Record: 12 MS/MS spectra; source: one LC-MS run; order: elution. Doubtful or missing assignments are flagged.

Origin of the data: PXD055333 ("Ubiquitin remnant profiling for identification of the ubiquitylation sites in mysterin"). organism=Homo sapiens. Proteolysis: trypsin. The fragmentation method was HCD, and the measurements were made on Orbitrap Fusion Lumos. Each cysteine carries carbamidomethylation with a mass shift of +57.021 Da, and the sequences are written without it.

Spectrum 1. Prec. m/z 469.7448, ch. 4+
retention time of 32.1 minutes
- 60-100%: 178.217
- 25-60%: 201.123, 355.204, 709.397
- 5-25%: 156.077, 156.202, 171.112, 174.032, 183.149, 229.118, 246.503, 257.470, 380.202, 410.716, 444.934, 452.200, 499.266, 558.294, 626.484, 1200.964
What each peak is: none made
Proposed peptide: not identified
Observed mass: 1874.950 Da

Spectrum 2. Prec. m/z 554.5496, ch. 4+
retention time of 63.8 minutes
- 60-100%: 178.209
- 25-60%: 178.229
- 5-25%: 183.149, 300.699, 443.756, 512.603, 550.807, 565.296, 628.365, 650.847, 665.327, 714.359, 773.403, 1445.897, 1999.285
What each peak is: y8++ (443.756), y10++ (550.807), y12++ (650.847), b11++ (665.327)
Proposed peptide: YGK[GG]LEPLAEVDLRPQSSAK
Estimated confidence: uncertain
Observed mass: 2214.169 Da

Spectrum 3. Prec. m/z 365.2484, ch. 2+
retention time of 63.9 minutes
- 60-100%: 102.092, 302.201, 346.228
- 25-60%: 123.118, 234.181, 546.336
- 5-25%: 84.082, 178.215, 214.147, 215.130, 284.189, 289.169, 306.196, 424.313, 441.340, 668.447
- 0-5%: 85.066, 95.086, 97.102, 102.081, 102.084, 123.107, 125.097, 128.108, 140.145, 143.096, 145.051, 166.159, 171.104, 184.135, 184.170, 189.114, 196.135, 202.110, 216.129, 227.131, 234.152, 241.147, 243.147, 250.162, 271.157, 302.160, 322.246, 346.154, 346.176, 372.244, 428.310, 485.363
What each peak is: none made
Proposed peptide: no reliable match
Observed mass: 728.482 Da

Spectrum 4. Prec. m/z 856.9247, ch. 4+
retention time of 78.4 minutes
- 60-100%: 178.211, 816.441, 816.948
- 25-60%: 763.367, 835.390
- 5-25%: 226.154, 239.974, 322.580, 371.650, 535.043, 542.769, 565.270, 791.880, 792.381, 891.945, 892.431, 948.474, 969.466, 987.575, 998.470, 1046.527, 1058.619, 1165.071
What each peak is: y13++ (763.367), y14++ (791.880), y14++ iso1 (792.381), y15++ (835.390), y16++ (891.945), y17++ (948.474), y8 (969.466), y19++ (1046.527)
Proposed peptide: IQK[GG]LSFGEDNSPVILSGPPQSFSEEDSFKK
Estimated confidence: uncertain
Observed mass: 3423.670 Da

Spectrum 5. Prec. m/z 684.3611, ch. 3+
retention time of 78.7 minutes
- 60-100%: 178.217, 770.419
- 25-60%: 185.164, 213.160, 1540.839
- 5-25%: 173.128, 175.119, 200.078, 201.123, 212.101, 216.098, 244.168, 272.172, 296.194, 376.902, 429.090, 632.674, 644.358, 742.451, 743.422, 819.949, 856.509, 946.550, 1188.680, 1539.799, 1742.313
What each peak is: y1 (175.119), b3 (216.098), b16++ (770.419), b16 (1539.799)
Proposed peptide: AGSPAAGPPLQPREPLSYSR
Estimated confidence: uncertain
Observed mass: 2050.061 Da

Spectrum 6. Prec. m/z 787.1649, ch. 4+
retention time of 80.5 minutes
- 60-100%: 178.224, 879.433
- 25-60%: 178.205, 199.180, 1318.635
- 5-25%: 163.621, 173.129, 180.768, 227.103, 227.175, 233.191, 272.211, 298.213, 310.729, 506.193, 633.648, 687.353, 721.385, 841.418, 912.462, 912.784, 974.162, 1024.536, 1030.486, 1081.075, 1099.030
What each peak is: a2 (199.180), int(PE) (227.103), b2 (227.175), b3 (298.213), y7 (841.418), y21+++ (879.433), y22+++ (912.462), y21++ (1318.635)
Proposed peptide: ILALVPETIHDELQQSFQK[GG]SHNSLQR
Estimated confidence: uncertain
Observed mass: 3144.630 Da

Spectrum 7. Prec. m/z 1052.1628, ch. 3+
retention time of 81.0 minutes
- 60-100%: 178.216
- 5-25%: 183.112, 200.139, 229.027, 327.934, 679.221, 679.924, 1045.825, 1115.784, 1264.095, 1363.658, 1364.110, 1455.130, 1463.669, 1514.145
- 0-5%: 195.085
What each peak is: none made
Proposed peptide: no peptide assigned
Observed mass: 3153.467 Da

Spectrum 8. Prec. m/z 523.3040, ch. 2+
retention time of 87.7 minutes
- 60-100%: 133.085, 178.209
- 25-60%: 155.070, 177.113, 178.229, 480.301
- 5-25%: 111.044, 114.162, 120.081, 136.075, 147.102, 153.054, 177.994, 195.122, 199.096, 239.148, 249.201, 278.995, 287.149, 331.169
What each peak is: none made
Proposed peptide: not identified
Observed mass: 1044.593 Da

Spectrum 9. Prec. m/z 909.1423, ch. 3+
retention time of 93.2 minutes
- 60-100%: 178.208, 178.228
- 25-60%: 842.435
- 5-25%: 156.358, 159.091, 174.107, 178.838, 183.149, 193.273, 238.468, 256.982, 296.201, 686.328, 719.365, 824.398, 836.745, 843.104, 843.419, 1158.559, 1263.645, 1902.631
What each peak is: none made
Proposed peptide: unidentified
Observed mass: 2724.405 Da

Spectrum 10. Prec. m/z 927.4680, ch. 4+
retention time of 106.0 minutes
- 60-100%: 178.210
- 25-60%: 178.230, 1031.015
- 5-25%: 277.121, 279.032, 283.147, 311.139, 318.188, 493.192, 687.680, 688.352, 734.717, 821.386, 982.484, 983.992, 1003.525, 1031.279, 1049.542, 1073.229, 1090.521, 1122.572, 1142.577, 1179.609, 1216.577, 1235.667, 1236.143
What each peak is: b4 (493.192), y19+++ (687.680), y18++ (982.484), y19++ (1031.015), b20++ (1179.609), b21-H2O++ (1236.143)
Proposed peptide: TDFEVLTK[GG]VLQEEPPLLPGHMGFSGDFQSFVK
Estimated confidence: uncertain
Observed mass: 3705.843 Da

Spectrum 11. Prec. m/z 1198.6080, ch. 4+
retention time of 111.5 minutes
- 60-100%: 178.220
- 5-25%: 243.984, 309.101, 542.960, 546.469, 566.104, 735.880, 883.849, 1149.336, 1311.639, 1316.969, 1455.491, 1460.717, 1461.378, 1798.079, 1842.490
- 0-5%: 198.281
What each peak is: none made
Proposed peptide: no confident match
Observed mass: 4790.403 Da

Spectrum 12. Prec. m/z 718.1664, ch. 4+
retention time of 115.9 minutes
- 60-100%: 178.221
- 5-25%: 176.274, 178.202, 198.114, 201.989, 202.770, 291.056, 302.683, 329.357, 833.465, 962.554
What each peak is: b7 (833.465), y17++ (962.554)
Proposed peptide: KYISLLDLPLSLLHTQDVLFVLNSK
Estimated confidence: uncertain
Observed mass: 2868.636 Da